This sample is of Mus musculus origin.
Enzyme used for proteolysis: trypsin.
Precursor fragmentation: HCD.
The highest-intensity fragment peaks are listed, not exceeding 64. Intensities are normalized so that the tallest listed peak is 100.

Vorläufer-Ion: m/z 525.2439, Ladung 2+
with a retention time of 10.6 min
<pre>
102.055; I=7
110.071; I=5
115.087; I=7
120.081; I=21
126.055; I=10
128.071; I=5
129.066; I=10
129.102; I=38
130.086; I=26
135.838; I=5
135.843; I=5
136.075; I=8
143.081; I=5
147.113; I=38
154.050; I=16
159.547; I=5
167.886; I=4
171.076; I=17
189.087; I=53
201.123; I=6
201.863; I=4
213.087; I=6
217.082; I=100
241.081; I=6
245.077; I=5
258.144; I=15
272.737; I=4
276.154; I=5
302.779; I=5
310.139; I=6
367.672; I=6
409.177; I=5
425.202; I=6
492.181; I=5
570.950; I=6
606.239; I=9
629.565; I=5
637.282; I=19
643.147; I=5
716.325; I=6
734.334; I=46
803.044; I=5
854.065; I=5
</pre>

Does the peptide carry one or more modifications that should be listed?
No, nothing to report.

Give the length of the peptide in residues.
Number of residues: 9.

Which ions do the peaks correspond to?
y1 +K at 147.113 | y3 +YD at 425.202 | y5 +PD at 637.282 | y6 +P at 734.334 | y6²⁺ at 367.672 | b2 +SE at 217.082 | y1-H2O at 129.102 | y1-NH3 at 130.086 | y5-H2O²⁺ at 310.139 | y6-H2O at 716.325 | a2 at 189.087 | PD internal at 213.087 | E immonium at 102.055 | Y immonium at 136.075

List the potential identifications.
1) SEVPPDYDK [near certain]